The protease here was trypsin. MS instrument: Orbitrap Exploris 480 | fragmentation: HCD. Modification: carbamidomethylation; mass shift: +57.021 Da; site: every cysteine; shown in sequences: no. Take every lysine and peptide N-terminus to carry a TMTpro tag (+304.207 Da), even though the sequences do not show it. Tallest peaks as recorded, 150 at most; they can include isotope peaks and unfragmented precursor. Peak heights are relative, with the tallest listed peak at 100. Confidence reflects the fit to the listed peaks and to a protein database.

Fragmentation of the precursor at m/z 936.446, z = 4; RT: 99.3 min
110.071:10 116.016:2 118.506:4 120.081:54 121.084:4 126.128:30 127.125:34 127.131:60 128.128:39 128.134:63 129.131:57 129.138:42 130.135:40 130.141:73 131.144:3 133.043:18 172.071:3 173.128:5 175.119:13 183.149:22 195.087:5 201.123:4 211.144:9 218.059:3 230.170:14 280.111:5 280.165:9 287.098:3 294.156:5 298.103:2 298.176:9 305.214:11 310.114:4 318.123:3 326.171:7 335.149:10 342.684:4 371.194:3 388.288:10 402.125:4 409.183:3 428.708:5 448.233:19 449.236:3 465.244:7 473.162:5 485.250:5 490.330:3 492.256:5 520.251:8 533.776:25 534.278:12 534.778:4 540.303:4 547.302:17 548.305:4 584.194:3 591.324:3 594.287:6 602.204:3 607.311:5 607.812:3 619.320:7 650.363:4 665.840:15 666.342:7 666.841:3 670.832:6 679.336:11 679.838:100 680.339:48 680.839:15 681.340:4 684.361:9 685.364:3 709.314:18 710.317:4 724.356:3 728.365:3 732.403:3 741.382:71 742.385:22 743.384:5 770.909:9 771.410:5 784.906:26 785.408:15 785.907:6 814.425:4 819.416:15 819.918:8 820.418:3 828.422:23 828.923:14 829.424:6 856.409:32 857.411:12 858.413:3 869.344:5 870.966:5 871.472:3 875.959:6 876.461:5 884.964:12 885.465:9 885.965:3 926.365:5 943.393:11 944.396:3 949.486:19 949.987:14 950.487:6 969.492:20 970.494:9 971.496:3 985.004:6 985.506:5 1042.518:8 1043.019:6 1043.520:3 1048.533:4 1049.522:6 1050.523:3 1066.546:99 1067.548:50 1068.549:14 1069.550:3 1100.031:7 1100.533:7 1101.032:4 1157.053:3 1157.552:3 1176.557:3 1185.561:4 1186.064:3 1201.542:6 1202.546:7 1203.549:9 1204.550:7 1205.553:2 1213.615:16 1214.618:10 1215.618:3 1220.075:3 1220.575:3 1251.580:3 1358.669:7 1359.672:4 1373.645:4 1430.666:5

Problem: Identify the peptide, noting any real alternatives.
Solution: CEDCGKPLSIEADDNGCFPLDGHVLCR
ID confidence: almost certain

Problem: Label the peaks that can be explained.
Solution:
110.07 immonium H
120.08 immonium F
121.08 immonium F isotope
126.13 reporter ion
127.13 reporter ion
127.13 reporter ion
128.13 reporter ion
128.13 reporter ion
129.13 reporter ion
129.14 reporter ion
130.14 reporter ion
130.14 reporter ion
131.14 reporter ion
133.04 immonium C(cam)
172.07 NG internal
173.13 LS-28 internal
175.12 y1
183.15 PL-28 internal
195.09 GH internal
201.12 LS internal
211.14 PL internal
218.06 CG internal
280.17 PLS-18 internal
287.10 DNG internal
294.16 GHV internal
298.18 PLS internal
305.21 whole tag
310.11 DGH internal
318.12 y2-17
326.17 PLD internal
335.15 y2
342.68 y5^2+
371.19 y6^2+
402.13 DDNG internal
409.18 DGHV internal
428.71 y7^2+
448.23 y3
449.24 y3 isotope
465.24 b1
485.25 y8^2+
490.33 GK internal
520.25 PLDGH internal
533.78 y9^2+
534.28 y9^2+ isotope
534.78 y9^2+ 2nd isotope
540.30 PLSIE internal
547.30 y4
548.31 y4 isotope
594.29 b2
607.31 y10^2+
607.81 y10^2+ isotope
619.32 PLDGHV internal
650.36 CGK internal
670.83 b6-18^2+
679.84 b6^2+
680.34 b6^2+ isotope
680.84 b6^2+ 2nd isotope
681.34 b6^2+ 3rd isotope
684.36 y5
685.36 y5 isotope
709.31 b3
710.32 b3 isotope
724.36 y6-17
728.37 b7^2+
741.38 y6
742.39 y6 isotope
743.38 y6 2nd isotope
784.91 b8^2+
785.41 b8^2+ isotope
785.91 b8^2+ 2nd isotope
819.42 b9-18^2+
819.92 b9-18^2+ isotope
820.42 b9-18^2+ 2nd isotope
828.42 b9^2+
828.92 b9^2+ isotope
829.42 b9^2+ 2nd isotope
856.41 y7
857.41 y7 isotope
858.41 y7 2nd isotope
869.34 b4
875.96 b10-18^2+
876.46 b10-18^2+ isotope
884.96 b10^2+
885.47 b10^2+ isotope
885.97 b10^2+ 2nd isotope
926.37 b5
949.49 b11^2+
949.99 b11^2+ isotope
950.49 b11^2+ 2nd isotope
969.49 y8
970.49 y8 isotope
971.50 y8 2nd isotope
985.00 b12^2+
985.51 b12^2+ isotope
1042.52 b13^2+
1043.02 b13^2+ isotope
1043.52 b13^2+ 2nd isotope
1048.53 y9-18
1049.52 y9-17
1050.52 y9-17 isotope
1066.55 y9
1067.55 y9 isotope
1068.55 y9 2nd isotope
1069.55 y9 3rd isotope
1100.03 b14^2+
1100.53 b14^2+ isotope
1101.03 b14^2+ 2nd isotope
1157.05 b15^2+
1157.55 b15^2+ isotope
1176.56 b16-18^2+
1185.56 b16^2+
1186.06 b16^2+ isotope
1213.62 y10
1214.62 y10 isotope
1215.62 y10 2nd isotope
1358.67 b6
1359.67 b6 isotope
1373.65 y11
1430.67 y12

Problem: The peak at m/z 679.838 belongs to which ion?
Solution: mz=679.838; ion=b6^2+; description=the first 6 residues (CEDCGK), charge 2+

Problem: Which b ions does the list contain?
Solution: b1, b2, b3, b4, b5, b6, b7, b8, b9, b10, b11, b12, b13, b14, b15 and b16.